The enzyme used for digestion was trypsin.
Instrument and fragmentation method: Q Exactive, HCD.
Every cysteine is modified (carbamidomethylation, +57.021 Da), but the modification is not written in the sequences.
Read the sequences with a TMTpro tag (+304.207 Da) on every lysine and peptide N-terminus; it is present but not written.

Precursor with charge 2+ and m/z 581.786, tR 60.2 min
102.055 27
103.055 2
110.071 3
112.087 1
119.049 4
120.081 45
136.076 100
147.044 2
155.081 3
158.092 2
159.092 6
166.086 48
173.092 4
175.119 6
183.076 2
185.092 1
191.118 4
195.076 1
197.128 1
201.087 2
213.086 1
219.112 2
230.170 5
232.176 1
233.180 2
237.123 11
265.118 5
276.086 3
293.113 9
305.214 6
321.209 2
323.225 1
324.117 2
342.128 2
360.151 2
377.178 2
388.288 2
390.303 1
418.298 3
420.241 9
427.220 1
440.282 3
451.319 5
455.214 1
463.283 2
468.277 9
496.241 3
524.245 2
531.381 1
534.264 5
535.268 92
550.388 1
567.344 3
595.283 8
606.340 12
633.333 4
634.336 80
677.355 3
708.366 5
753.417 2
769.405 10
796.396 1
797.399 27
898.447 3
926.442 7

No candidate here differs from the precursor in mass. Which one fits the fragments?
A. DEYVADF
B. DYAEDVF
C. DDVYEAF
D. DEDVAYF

C (DDVYEAF). Match counts for b and y ions: 2 for A, 2 for B, 7 for C and 2 for D.

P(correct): 0.90
Assigned peaks: 166.09 y1; 237.12 y2; 420.24 b1; 535.27 b2; 634.34 b3; 797.40 b4; 926.44 b5; 219.11 y2-H2O; 606.34 a3; 769.41 a4; 898.45 a5; 173.09 internal EA-CO; 183.08 internal EA-H2O; 201.09 internal EA; 265.12 internal YE-CO; 293.11 internal YE; 102.06 imm(E); 120.08 imm(F); 136.08 imm(Y); 305.21 whole tag